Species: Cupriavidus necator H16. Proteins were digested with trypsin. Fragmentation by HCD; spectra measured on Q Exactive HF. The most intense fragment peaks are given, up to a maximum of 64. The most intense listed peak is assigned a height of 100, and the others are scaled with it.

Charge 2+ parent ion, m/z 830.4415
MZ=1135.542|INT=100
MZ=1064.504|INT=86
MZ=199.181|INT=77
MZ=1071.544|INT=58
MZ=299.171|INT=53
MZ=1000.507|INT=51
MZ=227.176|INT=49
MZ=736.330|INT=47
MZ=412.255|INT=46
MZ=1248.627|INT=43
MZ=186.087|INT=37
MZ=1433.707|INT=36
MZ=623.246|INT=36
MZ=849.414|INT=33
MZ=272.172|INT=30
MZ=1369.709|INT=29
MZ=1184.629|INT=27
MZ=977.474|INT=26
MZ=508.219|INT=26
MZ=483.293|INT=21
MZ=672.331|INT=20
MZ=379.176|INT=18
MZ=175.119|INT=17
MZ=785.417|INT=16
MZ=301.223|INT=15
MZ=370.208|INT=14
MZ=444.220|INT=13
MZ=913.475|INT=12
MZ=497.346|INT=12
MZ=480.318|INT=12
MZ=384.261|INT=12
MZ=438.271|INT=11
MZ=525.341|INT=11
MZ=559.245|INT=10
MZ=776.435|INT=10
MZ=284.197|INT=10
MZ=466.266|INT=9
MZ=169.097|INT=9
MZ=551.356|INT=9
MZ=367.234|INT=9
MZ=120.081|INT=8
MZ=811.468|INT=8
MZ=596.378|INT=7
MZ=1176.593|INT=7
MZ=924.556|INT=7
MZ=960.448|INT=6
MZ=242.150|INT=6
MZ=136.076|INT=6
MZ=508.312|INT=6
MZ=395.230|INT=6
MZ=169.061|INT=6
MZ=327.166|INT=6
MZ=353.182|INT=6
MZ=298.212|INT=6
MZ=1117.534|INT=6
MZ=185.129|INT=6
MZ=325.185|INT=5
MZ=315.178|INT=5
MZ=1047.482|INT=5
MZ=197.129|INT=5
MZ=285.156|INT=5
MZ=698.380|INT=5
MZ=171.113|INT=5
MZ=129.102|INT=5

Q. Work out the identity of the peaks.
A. 171.113 [IG internal], 175.119 [y1], 185.129 [LA internal], 186.087 [GQ internal], 199.181 [a2], 227.176 [b2], 242.150 [QL internal], 284.197 [b3], 299.171 [IGQ internal], 315.178 [y3-CH4SO], 370.208 [GQLA internal], 379.176 [y3], 384.261 [a4], 395.230 [b4-NH3], 412.255 [b4], 444.220 [y4-CH4SO], 497.346 [a5], 508.219 [y4], 508.312 [b5-NH3], 525.341 [b5], 559.245 [y5-CH4SO], 596.378 [b6], 623.246 [y5], 672.331 [y6-CH4SO], 736.330 [y6], 785.417 [y7-CH4SO], 811.468 [b8], 849.414 [y7], 913.475 [y8-CH4SO], 924.556 [b9], 960.448 [y8-NH3], 977.474 [y8], 1000.507 [y9-CH4SO], 1047.482 [y9-NH3], 1064.504 [y9], 1071.544 [y10-CH4SO], 1117.534 [y10-H2O], 1135.542 [y10], 1184.629 [y11-CH4SO], 1248.627 [y11], 1369.709 [y13-CH4SO], 1433.707 [y13]

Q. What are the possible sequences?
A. LIGQLASQILDEGM(+15.99)R
Estimated probability: 0.99

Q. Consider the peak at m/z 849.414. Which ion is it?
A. The annotation at m/z 849.414 is y7, which stands for the last 7 residues (ILDEGMR), charge 1+.

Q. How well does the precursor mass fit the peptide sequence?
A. Theory gives m/z 830.4404; the error is then +1.4 ppm.

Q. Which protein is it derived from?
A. Type VI secretion system contractile sheath large subunit (tssC, Q0JYF9), residues 51 to 65.